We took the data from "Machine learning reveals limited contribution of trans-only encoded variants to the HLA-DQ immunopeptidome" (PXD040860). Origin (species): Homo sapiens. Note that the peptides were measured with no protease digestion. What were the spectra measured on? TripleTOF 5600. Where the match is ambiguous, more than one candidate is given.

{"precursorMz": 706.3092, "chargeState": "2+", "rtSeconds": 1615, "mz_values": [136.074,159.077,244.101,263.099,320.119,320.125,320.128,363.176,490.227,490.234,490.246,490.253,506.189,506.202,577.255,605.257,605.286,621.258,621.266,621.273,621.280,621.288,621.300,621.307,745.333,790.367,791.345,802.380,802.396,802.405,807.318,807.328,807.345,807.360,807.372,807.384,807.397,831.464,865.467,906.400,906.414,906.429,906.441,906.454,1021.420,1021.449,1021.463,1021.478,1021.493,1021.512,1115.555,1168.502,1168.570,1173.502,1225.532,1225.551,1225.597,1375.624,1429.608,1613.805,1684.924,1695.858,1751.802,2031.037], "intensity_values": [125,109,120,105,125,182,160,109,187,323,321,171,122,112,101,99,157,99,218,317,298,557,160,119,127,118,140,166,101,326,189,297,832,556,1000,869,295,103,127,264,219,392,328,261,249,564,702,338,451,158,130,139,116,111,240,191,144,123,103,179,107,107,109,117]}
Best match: DAGFDVWMGNSRG, probability 99%
Calculated mass: 1410.5986 Da
Precursor error: +3.7 ppm
Share of listed intensity explained: 19%
Order not shown by the fragments: D1-A2, G9-G13
Peak annotations:
a_2	159.077
y_5	490.234
b_5	506.189
b_6	605.257
y_6	621.280
b_7	791.345
y_7	807.360
y_8	906.429
y_9	1021.449
y_10	1168.502
y_11	1225.551